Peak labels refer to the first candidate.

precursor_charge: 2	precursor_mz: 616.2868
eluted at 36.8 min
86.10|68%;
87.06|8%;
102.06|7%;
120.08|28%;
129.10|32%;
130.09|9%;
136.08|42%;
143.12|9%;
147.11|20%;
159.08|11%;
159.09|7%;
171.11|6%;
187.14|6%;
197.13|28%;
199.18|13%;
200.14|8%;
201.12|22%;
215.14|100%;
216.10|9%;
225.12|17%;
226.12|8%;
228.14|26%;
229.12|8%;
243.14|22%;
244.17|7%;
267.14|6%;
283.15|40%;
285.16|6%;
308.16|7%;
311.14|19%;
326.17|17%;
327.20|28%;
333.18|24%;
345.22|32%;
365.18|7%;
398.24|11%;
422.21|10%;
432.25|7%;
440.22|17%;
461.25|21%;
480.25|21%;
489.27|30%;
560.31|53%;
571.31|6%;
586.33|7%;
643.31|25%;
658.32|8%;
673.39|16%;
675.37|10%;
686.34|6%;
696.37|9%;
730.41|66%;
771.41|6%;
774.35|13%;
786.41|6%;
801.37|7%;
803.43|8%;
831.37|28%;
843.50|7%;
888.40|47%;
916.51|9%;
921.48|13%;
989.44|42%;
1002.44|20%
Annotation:
147.11	y1 +K
333.18	y3 +GE
480.25	y4 +F
643.31	y5 +Y
774.35	y6 +M
831.37	y7 +G
888.40	y8 +G
989.44	y9 +T
243.14	b2 +EL
129.10	y1-H2O
130.09	y1-NH3
225.12	b2-H2O
326.17	b3-H2O
440.22	b5-H2O
102.06	a1
215.14	a2
159.08	internal TG
216.10	internal TGG
283.15	internal YF-CO
311.14	internal YF
86.10	Imm-L/I
120.08	Imm-F
136.08	Imm-Y
Rank 1: ELTGGMYFGEK 0.99
Mods: none; Elemental formula: C55H82N12O18S; Precursor error: -0.0 ppm; Bonds covered: 8 of 10

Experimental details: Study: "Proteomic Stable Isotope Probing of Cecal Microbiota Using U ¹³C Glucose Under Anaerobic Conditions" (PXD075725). Sample details: organism: mouse cecal microbiota; treatment: 100% U-13C glucose labelling; medium: deoxygenated M9 medium with 0.3 g/L sodium thioglycolate; setting: anaerobic incubation. For digestion, trypsin was used. Which instrument and fragmentation? Orbitrap Fusion Lumos and HCD.